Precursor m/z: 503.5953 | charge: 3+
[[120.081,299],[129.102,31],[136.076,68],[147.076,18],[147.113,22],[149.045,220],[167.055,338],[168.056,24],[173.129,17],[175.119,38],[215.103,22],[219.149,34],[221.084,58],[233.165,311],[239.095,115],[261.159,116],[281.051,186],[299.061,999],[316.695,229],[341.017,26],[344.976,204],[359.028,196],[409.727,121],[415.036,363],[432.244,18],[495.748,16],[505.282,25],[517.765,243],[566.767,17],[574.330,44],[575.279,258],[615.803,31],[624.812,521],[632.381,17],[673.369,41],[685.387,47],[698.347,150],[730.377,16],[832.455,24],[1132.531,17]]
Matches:
1) LFVDTDADTRLSR, 99%
Mods: none; Molecular formula: C64H105N19O23; Intensity explained: 43%; Protein match: Uridine-cytidine kinase 2 (Uck2, Q99PM9); Location: 153-165; Neutral mass: 1507.764 Da; Order taken from the database: T5-D6, A7-D8, T9-S12
Fragment ions: 175.119 -> y1 | 632.381 -> y5 | 316.695 -> y5 2+ | 409.727 -> y7 2+ | 517.765 -> y9 2+ | 575.279 -> y10 2+ | 624.812 -> y11 2+ | 698.347 -> y12 2+ | 261.159 -> b2 | 730.377 -> y6-NH3 | 1132.531 -> y10-NH3 | 566.767 -> y10-NH3 2+ | 615.803 -> b11-NH3 2+ | 233.165 -> a2 | 215.103 -> internal VD | 120.081 -> F immonium

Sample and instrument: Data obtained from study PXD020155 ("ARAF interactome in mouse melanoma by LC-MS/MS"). The sample analysed here came from Mus musculus. NP40 lysis; anti-ARAF immunoprecipitation with protein-A magnetic beads; on-bead trypsin/LysC digestion; C18 StageTip desalting; nanoLC on a 50 cm C18 column; Q Exactive HF-X, data-dependent top-20 HCD, label-free. Recorded for this sample: strain: NRAS-mutated mouse melanoma cells; material: cultured melanoma cells; medium: HAM F-12 with 10% fetal bovine serum; extract: anti-ARAF immunoprecipitation, on-bead tryptic digest. Protein digestion was performed with trypsin. The measurements used Q Exactive HF-X as the mass spectrometer and HCD for fragmentation.